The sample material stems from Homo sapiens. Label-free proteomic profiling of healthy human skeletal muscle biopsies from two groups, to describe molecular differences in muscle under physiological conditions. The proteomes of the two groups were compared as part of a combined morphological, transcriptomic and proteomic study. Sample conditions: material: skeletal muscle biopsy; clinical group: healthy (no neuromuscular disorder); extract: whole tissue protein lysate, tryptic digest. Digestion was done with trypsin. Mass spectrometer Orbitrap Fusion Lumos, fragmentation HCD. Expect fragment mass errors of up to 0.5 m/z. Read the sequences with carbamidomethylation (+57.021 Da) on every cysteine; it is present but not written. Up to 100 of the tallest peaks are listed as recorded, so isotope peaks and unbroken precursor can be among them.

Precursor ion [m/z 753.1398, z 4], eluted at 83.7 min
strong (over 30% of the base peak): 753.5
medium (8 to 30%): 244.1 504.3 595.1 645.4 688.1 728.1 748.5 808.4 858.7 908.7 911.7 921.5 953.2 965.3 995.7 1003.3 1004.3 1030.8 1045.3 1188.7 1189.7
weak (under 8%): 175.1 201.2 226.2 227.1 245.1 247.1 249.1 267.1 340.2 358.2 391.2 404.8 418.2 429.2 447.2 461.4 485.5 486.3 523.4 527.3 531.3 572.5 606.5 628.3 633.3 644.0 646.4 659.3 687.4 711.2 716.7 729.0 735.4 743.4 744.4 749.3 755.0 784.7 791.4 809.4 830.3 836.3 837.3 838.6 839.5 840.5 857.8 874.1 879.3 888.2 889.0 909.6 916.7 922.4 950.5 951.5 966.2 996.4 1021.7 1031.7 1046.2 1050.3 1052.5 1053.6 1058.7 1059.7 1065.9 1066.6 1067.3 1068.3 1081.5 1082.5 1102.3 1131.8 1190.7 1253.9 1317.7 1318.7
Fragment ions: y1 +R at 175.1 | y3 +KD at 418.2 | y4 +L at 531.3 | y5 +N at 645.4 | y6 +Y at 808.4 | y6++ at 404.8 | y7 +L at 921.5 | y7++ at 461.4 | y10 +PAV at 1188.7 | y11 +E at 1317.7 | y12++ +H at 728.1 | y13++ +L at 784.7 | y14++ +F at 857.8 | y15++ +T at 908.7 | y16++ +L at 965.3 | y16+++ at 644.0 | y17++ +M at 1030.8 | y18++ +A at 1066.6 | y19++ +M at 1131.8 | y21++ +ED at 1253.9 | y21+++ at 836.3 | y22+++ +I at 874.1 | b3 +FDK at 391.2 | b4 +I at 504.3 | b5 +E at 633.3 | b7 +DM at 879.3 | b8 +A at 950.5 | b9 +M at 1081.5 | b15++ at 911.7 | b17++ +PA at 995.7 | b18++ +V at 1045.3 | y5-NH3 at 628.3 | y6-NH3 at 791.4 | y5 isotope at 646.4 | y6 isotope at 809.4 | b8 isotope at 951.5 | b9 isotope at 1082.5 | y11 isotope at 1318.7
Leading candidate: FDKIEDMAMLTFLHEPAVLYNLKDR
Probability: 99%
Other candidates: none
Modifications: none; Chemical formula: C137H213N33O39S2; Monoisotopic mass: 3008.5140 Da; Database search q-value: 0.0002; Protein: Myosin-7 (MYH7, P12883); Location: 84-108; Order taken from the database: F1-K3, P16-A17, K23-D24